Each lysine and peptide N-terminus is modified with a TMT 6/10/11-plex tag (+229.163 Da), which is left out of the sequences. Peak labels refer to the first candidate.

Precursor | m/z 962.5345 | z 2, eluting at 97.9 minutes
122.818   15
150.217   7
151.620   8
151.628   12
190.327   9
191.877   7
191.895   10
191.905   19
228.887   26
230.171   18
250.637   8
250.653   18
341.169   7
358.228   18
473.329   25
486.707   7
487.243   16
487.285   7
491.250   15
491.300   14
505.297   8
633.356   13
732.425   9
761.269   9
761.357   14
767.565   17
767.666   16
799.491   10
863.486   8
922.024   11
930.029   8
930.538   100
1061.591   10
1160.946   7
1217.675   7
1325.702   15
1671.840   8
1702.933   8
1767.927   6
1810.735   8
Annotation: 473.329 (y2 +PK), 863.486 (y6), 358.228 (b1 +Q), 505.297 (b2 +F), 633.356 (b3 +Q), 732.425 (b4 +V), 1061.591 (b7 +TEV), 1217.675 (b9 +GV), 799.491 (y6-CH4SO), 487.285 (b2-H2O), 930.538 (p-CH4SO++), 230.171 (whole tag)
What it could be:
1) QFQVTEVGVM(ox)SPK (99%)
Chemical formula: C80[13C]8H144N18[15N]2O25S; Precursor mass error: +0.2 ppm; Intensity explained: 42%; From protein: Elongation factor 4 (lepA, A0AAQ2RWW1); Residues: 240-252; Species: Lacticaseibacillus rhamnosus; Observed mass: 1923.054 Da

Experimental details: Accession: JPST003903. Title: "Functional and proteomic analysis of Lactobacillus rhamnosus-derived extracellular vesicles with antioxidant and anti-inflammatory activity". Source organism: Lacticaseibacillus rhamnosus. The sample: strain: BS-Pro-8 (KCTC 15876BP); material: bacterial vesicles (extracellular vesicles and cell-derived vesicles, pooled); method: TMT 6-plex, nano-LC C18, Orbitrap Exploris 480; tmt channels: extracellular vesicles and cell-derived vesicles. Digest: trypsin. The spectra were recorded with HCD fragmentation.